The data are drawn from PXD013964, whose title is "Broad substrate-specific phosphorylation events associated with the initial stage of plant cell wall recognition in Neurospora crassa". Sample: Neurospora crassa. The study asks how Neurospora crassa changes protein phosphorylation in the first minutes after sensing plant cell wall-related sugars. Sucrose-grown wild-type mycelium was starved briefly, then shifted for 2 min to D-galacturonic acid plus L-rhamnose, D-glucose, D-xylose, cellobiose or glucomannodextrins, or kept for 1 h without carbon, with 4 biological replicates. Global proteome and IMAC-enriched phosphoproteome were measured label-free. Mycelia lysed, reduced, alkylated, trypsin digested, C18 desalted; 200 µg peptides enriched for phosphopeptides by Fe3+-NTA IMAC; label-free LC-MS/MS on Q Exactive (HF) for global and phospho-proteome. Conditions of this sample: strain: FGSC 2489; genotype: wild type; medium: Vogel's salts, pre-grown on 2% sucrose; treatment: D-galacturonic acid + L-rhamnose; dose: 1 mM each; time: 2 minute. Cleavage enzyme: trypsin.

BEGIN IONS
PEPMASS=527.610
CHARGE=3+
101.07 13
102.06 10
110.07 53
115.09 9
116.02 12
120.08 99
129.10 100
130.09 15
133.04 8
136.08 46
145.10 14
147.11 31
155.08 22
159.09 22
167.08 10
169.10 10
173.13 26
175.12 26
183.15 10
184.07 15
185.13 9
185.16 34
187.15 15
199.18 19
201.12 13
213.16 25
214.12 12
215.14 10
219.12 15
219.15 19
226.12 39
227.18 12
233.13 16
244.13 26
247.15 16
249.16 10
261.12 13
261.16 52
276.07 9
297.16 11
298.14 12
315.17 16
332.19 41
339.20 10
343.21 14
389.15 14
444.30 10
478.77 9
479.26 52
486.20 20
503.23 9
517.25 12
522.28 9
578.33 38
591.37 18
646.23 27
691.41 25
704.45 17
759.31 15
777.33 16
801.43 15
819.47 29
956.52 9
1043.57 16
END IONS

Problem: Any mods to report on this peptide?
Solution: Yes. On the peptide: carbamidomethylation on C5.

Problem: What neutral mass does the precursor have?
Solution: 1579.808 Da, calculated as (m/z − 1.00728) × 3.

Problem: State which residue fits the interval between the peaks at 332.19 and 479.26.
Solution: Taking the difference yields 147.07, in agreement with phenylalanine (F), residue mass 147.07.

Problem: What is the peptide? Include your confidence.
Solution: EMKDC(+57.02)LLLVFANK
Conf.: 0.99

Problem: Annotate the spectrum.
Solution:
102.06  a1
120.08  immonium F
129.10  y1-H2O
130.09  y1-NH3
133.04  immonium C(cam)
147.11  y1
244.13  y2-NH3
261.16  y2
315.17  y3-NH3
332.19  y3
389.15  DC(+57.02)L internal
479.26  y4
486.20  b4-H2O
517.25  KDC(+57.02)L internal
578.33  y5
646.23  b5-H2O
691.41  y6
759.31  b6-H2O
777.33  b6

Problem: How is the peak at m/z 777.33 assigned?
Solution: Ion b6 is the peak at m/z 777.33: the first 6 residues (EMKDCL), charge 1+.

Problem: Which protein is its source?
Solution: ADP-ribosylation factor 6 (NCU07173, Q1K5W4), residues 116 to 128.

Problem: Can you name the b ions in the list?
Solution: b6.